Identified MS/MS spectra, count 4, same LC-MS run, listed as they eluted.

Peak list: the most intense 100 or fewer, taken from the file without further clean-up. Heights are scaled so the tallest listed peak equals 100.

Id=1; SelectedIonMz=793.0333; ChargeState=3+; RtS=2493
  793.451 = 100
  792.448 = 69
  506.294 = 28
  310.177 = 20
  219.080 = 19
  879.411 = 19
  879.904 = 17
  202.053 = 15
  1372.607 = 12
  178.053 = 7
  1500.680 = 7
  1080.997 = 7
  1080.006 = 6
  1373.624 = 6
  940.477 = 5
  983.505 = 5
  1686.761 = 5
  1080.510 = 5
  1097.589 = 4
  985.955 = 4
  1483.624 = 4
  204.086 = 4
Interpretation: AM[Oxidation]TSNVASVQC[Carbamidomethyl]DNSDKFPVYK
Confidence: probable, 90%
Not ruled out: nothing close
PTMs: oxidation on M2 and carbamidomethylation on C11; Calculated monoisotopic mass: 2376.0726 Da; Intensity explained: 36%; From protein: Platelet glycoprotein Ib alpha chain (GP1BA, P07359); Residues: 254-274; Observed mass: 2376.078 Da
Explained peaks: b2 (219.08), y2 (310.18), y4 (506.29), y15^2+ (879.41), y8 (983.51), y17^2+ (985.96), y19^2+ (1080.01), y19^2+ 13C (1080.51), y11 (1372.61), y12-NH3 (1483.62), y12 (1500.68), y14 (1686.76)

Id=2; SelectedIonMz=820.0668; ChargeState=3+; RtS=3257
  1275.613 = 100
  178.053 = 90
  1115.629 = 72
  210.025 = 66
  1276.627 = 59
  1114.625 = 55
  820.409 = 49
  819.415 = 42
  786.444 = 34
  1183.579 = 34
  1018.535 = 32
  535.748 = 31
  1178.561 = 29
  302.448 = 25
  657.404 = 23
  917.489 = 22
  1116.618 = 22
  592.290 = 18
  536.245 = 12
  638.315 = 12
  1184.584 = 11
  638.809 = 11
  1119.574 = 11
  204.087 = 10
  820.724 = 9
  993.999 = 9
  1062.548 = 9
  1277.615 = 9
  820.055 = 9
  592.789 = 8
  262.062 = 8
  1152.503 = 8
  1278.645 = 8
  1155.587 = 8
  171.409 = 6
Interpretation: M[Oxidation]STHARPIC[Carbamidomethyl]LPC[Carbamidomethyl]TMEANLALR
Confidence: probable, 90%
Not ruled out: nothing close
PTMs: oxidation on M1, carbamidomethylation on C9 and carbamidomethylation on C12; Calculated monoisotopic mass: 2457.1749 Da; Intensity explained: 45%; From protein: Complement C2 (C2, P06681); Residues: 573-593; Observed mass: 2457.179 Da
Explained peaks: b9^2+ (535.75), b9^2+ 13C (536.25), b10^2+ (592.29), b10^2+ 13C (592.79), y11^2+ (638.32), y6 (657.40), y7 (786.44), y8 (917.49), y9 (1018.54), b10-CH4SO (1119.57), y10 (1178.56), b10 (1183.58), b10 13C (1184.58), y11 (1275.61), y11 13C (1276.63)

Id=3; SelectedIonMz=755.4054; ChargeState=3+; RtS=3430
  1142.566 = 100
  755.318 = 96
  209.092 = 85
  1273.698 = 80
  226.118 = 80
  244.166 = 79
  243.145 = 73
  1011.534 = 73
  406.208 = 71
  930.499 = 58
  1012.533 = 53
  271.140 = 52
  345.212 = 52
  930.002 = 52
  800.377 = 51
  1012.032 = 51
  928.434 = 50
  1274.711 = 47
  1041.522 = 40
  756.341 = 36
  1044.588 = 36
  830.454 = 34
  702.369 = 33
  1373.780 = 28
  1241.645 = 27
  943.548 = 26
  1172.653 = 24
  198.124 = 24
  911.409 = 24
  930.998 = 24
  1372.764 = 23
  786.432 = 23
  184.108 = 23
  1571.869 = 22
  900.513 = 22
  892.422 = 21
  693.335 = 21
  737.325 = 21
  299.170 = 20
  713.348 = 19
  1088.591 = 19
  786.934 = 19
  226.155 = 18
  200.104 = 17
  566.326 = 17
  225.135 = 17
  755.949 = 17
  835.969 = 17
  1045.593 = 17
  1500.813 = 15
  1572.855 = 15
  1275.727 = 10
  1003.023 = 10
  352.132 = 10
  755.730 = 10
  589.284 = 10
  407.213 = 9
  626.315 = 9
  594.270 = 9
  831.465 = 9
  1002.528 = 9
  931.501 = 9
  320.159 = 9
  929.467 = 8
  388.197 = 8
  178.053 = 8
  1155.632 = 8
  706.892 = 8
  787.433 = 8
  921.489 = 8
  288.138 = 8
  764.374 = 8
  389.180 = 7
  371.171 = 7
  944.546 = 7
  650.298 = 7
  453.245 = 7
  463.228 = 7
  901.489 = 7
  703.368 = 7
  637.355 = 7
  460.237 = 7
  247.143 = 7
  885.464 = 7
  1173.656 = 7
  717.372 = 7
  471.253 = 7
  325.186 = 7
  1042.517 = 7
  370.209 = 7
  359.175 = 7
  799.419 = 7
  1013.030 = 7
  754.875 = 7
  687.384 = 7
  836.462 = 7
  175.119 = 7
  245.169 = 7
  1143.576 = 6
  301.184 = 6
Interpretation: NKYGMVAQVTQTLKLEDTPK
Confidence: confident, 99%
Not ruled out: nothing close
PTMs: none; Calculated monoisotopic mass: 2263.1882 Da; Intensity explained: 59%; From protein: Apolipoprotein B-100 (APOB, P04114); Residues: 274-293; Observed mass: 2263.194 Da
Explained peaks: internal AQ (200.10), b2-H2O (225.14), b2-NH3 (226.12), y2-H2O (226.16), b2 (243.15), y2 (244.17), y2 13C (245.17), internal GMV (288.14), internal VAQ (299.17), y3 (345.21), internal YGM (352.13), internal GMVA (359.18), b3-H2O (388.20), b3-NH3 (389.18), b3 (406.21), b3 13C (407.21), y4 (460.24), b4 (463.23), y5 (589.28), b5 (594.27), y11^2+ (637.36), b6 (693.34), y6 (702.37), y6 13C (703.37), b7 (764.37), y14^2+ (786.43), y14^2+ 13C (786.93), y14^2+ 13C2 (787.43), y7 (830.45), y7 13C (831.47), y15^2+ (835.97), b8 (892.42), y16^2+ (901.49), y17-NH3^2+ (921.49), y17^2+ (930.00), y17^2+ 13C (930.50), y17^2+ 13C2 (931.00), y17^2+ 13C3 (931.50), y8 (943.55), y8 13C (944.55), y18^2+ (1011.53), y18^2+ 13C (1012.03), y18^2+ 13C2 (1012.53), y18^2+ 13C3 (1013.03), y9 (1044.59), y9 13C (1045.59), y10-NH3 (1155.63), y10 (1172.65), y10 13C (1173.66), y11 (1273.70), y11 13C (1274.71), y12 (1372.76), y13 (1500.81), y14 (1571.87)

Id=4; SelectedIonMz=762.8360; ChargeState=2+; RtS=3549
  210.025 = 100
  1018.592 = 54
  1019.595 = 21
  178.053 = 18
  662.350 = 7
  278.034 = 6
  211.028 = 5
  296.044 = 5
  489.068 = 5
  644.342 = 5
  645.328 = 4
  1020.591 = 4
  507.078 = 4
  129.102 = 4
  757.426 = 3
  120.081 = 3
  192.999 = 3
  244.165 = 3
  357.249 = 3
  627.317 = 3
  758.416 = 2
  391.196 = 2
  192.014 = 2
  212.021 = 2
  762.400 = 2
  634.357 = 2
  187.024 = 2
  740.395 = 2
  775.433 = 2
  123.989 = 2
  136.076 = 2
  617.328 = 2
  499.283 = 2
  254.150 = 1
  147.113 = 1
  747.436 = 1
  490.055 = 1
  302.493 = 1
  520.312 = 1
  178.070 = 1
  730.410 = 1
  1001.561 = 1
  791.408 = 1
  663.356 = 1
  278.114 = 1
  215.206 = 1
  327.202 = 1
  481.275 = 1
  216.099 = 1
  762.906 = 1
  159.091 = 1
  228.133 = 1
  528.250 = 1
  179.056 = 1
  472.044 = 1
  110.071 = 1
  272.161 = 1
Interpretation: KFHDAC[Carbamidomethyl]LDM[Oxidation]M[Oxidation]PK
Confidence: probable, 90%
Not ruled out: nothing close
PTMs: carbamidomethylation on C6, oxidation on M9 and oxidation on M10; Calculated monoisotopic mass: 1523.6571 Da; Intensity explained: 5%; From protein: Probable G-protein coupled receptor 63 (GPR63, Q9BZJ6); Residues: 377-388; Observed mass: 1523.657 Da
Explained peaks: immonium H (110.07), immonium F (120.08), y1-H2O (129.10), y1 (147.11), y2 (244.17), y3-CH4SO (327.20), y3 (391.20), b4 (528.25)

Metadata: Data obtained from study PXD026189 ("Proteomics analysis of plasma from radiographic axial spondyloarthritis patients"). Source organism: Homo sapiens. Proteins were digested with trypsin. The experiment used Q Exactive HF as its mass spectrometer.